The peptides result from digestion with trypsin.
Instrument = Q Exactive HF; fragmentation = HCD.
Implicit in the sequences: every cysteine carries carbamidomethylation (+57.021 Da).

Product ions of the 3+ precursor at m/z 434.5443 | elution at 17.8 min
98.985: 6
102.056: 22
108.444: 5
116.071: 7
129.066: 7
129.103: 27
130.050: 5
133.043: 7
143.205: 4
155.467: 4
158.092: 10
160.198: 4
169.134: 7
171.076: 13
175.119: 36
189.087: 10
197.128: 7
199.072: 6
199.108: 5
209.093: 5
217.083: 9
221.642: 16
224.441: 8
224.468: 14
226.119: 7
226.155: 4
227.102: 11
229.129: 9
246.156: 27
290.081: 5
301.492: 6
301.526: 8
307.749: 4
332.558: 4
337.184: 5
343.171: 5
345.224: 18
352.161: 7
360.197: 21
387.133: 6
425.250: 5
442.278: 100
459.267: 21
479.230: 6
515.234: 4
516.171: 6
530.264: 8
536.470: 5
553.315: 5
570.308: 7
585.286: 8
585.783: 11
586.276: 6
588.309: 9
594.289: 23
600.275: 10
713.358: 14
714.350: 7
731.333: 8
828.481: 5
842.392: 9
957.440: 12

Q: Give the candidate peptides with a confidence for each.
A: {"TDKPECEPVAR": "99%"}

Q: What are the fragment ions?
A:
m/z 442.278: y4
m/z 175.119: y1
m/z 246.156: y2
m/z 102.056: immonium E
m/z 345.224: y3
m/z 221.642: y4++
m/z 957.440: y8
m/z 227.102: int PE
m/z 158.092: y1-NH3
m/z 189.087: a2
m/z 217.083: b2
m/z 229.129: y2-NH3
m/z 842.392: y7-H2O
m/z 197.128: int PV
m/z 169.134: int PV-CO
m/z 133.043: immonium C(cam)
m/z 199.072: b2-H2O
m/z 479.230: y8++
m/z 387.133: int PEC
m/z 425.250: y4-NH3
m/z 199.108: int PE-CO
m/z 290.081: int EC
m/z 553.315: y5-H2O
m/z 209.093: int PE-H2O
m/z 226.155: int KP
Probable second peptide in the scan: IQREADEVNAR, 3+, precursor 434.23. Ions: y3 360.197, y4 459.267, y5 588.309, b6 713.358